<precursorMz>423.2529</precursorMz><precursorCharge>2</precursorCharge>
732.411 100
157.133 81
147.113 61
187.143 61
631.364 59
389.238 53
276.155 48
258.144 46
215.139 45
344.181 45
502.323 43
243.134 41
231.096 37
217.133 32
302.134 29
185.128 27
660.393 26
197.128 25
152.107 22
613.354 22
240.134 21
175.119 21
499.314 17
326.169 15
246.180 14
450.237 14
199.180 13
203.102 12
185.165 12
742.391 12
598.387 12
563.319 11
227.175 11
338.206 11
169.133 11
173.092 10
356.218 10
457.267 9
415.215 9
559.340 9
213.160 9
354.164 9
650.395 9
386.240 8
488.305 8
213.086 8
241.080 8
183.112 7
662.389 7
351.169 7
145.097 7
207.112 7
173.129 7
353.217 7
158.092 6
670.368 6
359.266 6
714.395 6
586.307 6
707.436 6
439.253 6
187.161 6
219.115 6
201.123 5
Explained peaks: 147.113 y1+ +K; 276.155 y2+ +E; 389.238 y3+ +L; 502.323 y4+ +L; 631.364 y5+ +E; 732.411 y6+ +T; 215.139 b2+ +LT; 344.181 b3+ +E; 457.267 b4+ +L; 258.144 y2-H2O+; 613.354 y5-H2O+; 714.395 y6-H2O+; 197.128 b2-H2O+; 326.169 b3-H2O+; 439.253 b4-H2O+; 187.143 a2+; 199.180 LL-CO internal; 203.102 TE-CO internal; 213.086 TE-H2O internal; 227.175 LL internal; 231.096 TE internal; 243.134 EL internal; 338.206 ELL-H2O internal; 356.218 ELL internal
Putative IDs: {"LTELLEK": 0.99}
Chemical formula: C38H68N8O13
Calculated monoisotopic mass: 844.4906 Da
Intensity explained: 59%
Organism: Homo sapiens
Order taken from the database: none

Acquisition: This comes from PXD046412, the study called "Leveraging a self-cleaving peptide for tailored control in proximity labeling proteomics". Organism: Homo sapiens. The study tests a T2A self-cleaving peptide and a non-cleavable mutant as matched controls for TurboID proximity labeling, so that the protein of interest is present in both experimental and control setups. It is applied to find interactors of the glucocorticoid receptor and the SARS-CoV-2 nucleocapsid and NSP7 proteins in doxycycline-inducible human cells. The sample: material: cells; extract: streptavidin pull-down of biotinylated proteins. Cleaved with trypsin. Acquired on Q Exactive HF. Charge deconvolution was applied to those fragments whose charge was readable.